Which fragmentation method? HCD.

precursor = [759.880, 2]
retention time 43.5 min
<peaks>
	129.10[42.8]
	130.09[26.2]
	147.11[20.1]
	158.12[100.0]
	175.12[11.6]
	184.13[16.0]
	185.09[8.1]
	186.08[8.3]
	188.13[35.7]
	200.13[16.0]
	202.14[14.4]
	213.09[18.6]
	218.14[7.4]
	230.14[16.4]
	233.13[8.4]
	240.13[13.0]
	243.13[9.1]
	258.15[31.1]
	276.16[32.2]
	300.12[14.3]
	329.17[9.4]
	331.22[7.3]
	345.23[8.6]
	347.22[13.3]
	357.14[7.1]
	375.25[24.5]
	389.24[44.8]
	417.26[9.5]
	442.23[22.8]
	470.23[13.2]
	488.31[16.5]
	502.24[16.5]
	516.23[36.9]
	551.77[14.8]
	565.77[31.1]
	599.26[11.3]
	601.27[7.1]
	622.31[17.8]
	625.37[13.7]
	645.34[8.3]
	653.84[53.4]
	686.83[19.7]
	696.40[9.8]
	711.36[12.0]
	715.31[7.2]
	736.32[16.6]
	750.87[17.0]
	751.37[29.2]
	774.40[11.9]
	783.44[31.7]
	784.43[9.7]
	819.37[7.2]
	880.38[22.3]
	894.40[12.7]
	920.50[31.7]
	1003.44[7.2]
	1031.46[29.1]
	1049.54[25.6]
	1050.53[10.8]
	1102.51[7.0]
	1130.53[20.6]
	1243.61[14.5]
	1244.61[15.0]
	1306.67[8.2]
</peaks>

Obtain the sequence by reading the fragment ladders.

Given a precursor m/z of 759.880 and a charge of 2+, the neutral mass equals 1517.745 Da.

y series, reading in from the C-terminus, initial value water plus a proton (19.018):
y1 147.11: +128.09 = K
y2 276.16: +129.05 = E
y3 389.24: +113.08 = L/I
y4 488.31: +99.07 = V
y5 625.37: +137.06 = H
y6 696.40: +71.03 = A
y7 783.44: +87.04 = S
y8 920.50: +137.06 = H
y9 1049.54: +129.04 = E
y? 1306.67: +257.13 = maybe A + W, or E + K, or R + T; order not shown
The gap from the last y ion to the whole peptide (MH+) is 212.08, which corresponds to maybe D + P; order not shown

From the N-terminus, the b series, with one proton (1.007) as its origin:
b2 213.09: +212.08 = maybe D + P; order not shown
b3 300.12: +87.03 = S
b4 357.14: +57.02 = G
b5 470.23: +113.09 = L/I
b6 599.26: +129.03 = E
b7 736.32: +137.06 = H
b9 894.40: +158.08 = maybe A + S, or G + T; order not shown
b10 1031.46: +137.06 = H
b11 1130.53: +99.07 = V
b12 1243.61: +113.08 = L/I
Gap between the last b ion and the whole peptide (MH+, less water): 257.13 = maybe A + W, or E + K, or R + T; order not shown

Partial sequence: <212.08>SGLEHSAHVLEK. Any L could be I.

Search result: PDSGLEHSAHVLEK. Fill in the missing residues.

212.08 = PD (calculated 212.080)
Peptide mass: 1517.747 Da (calculated).

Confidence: 0.99
What each peak is: y1 147.11; y2 276.16; y3 389.24; y4 488.31; y5 625.37; y6 696.40; y7 783.44; y8 920.50; y9 1049.54; y12 1306.67; y12(2+) 653.84; y13(2+) 711.36; b2 213.09; b3 300.12; b4 357.14; b5 470.23; b6 599.26; b7 736.32; b9 894.40; b10 1031.46; b10(2+) 516.23; b11 1130.53; b11(2+) 565.77; b12 1243.61; b12(2+) 622.31; b13(2+) 686.83; y1-H2O 129.10; y1-NH3 130.09; y2-H2O 258.15; y12-NH3(2+) 645.34; a2 185.09; a5 442.23; p-H2O(2+) 750.87; p-NH3(2+) 751.37; internal LE 243.13; b12 M+1 1244.61